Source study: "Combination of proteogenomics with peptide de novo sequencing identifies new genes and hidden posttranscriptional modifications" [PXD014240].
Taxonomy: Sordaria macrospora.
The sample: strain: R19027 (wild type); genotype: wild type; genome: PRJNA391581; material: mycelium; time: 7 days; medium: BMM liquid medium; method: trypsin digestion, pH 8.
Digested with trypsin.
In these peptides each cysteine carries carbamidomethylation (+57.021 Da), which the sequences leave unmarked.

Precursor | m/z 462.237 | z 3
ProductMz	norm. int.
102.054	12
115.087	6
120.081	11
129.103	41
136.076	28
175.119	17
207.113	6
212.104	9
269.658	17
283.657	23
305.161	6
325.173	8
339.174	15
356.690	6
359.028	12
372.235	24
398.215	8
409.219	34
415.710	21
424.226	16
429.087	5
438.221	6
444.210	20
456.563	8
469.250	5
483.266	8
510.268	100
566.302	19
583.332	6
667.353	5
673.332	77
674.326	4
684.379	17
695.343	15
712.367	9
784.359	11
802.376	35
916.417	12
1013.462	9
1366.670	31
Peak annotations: [(175.119, "y1"), (409.219, "y3"), (510.268, "y4"), (673.332, "y5"), (802.376, "y6"), (916.417, "y7"), (1013.462, "y8"), (372.235, "b3"), (583.332, "b5"), (712.367, "b6"), (356.690, "b6²⁺"), (438.221, "b7²⁺"), (305.161, "y2-NH3"), (784.359, "y6-H2O"), (566.302, "b5-NH3"), (283.657, "b5-NH3²⁺"), (695.343, "b6-NH3"), (684.379, "a6"), (456.563, "p-NH3³⁺"), (212.104, "internal PN"), (102.054, "Imm-E"), (120.081, "Imm-F"), (136.076, "Imm-Y")]
Sequences that fit: {"RSKPNEYTSFR": 0.99}
Formula: C60H93N19O19
Monoisotopic mass: 1383.6895 Da
Intensity explained: 68%
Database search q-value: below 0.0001
Protein: Indoleamine 2,3-dioxygenase (SMACR_08377, A0A8S8ZL20)
Protein positions: 253-263
Measured neutral mass: 1383.689 Da